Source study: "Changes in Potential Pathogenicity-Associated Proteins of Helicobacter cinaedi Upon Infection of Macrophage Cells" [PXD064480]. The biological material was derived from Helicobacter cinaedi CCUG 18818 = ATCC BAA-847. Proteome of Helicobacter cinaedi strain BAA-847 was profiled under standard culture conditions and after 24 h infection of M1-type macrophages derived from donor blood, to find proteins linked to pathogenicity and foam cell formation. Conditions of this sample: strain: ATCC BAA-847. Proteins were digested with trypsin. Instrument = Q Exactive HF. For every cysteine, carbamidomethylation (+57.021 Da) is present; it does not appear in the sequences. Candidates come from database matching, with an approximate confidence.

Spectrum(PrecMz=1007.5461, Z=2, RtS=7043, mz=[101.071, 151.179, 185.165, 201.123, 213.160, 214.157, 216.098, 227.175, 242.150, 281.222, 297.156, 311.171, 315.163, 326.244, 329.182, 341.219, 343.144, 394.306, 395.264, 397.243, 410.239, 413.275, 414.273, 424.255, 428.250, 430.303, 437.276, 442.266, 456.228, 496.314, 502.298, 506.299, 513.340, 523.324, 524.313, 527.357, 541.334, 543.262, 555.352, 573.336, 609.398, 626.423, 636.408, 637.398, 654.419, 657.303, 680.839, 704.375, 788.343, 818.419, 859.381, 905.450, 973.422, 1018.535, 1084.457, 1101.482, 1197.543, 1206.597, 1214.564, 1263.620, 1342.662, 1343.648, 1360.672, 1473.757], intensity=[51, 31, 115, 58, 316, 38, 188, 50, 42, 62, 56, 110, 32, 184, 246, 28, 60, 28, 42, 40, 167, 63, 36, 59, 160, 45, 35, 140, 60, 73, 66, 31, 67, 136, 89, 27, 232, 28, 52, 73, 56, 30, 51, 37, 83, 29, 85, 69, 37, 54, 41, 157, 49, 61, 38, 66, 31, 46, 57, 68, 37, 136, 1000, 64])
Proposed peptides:
1. VLLSQIPGGMISNMANQLK: 0.99
PTMs: none; Formula: C87H152N24O26S2; Mass error: +1.3 ppm; Explained intensity: 76%; Bonds covered: 13 of 18; Residues the ladder does not order: V1-L2, G9-M10, N16-K19
Ions assigned:
y4: 502.298
y5 +A: 573.336
y6 +M: 704.375
y7 +N: 818.419
y8 +S: 905.450
y9 +I: 1018.535
y11 +GM: 1206.597
y12 +G: 1263.620
y13 +P: 1360.672
y13++: 680.839
y14 +I: 1473.757
b2 +VL: 213.160
b3 +L: 326.244
b4 +S: 413.275
b5 +Q: 541.334
b6 +I: 654.419
y13-H2O: 1342.662
y13-NH3: 1343.648
b4-H2O: 395.264
b5-H2O: 523.324
b5-NH3: 524.313
b6-H2O: 636.408
b6-NH3: 637.398
a2: 185.165
a5: 513.340
a6: 626.423
int. LS: 201.123
int. SQ: 216.098
int. LL: 227.175
int. QI: 242.150
int. LSQ-H2O: 311.171
int. LSQ: 329.182
int. PGGM: 343.144
int. LLSQ: 442.266
int. PGGMI: 456.228
int. PGGMIS: 543.262
immonium Q: 101.071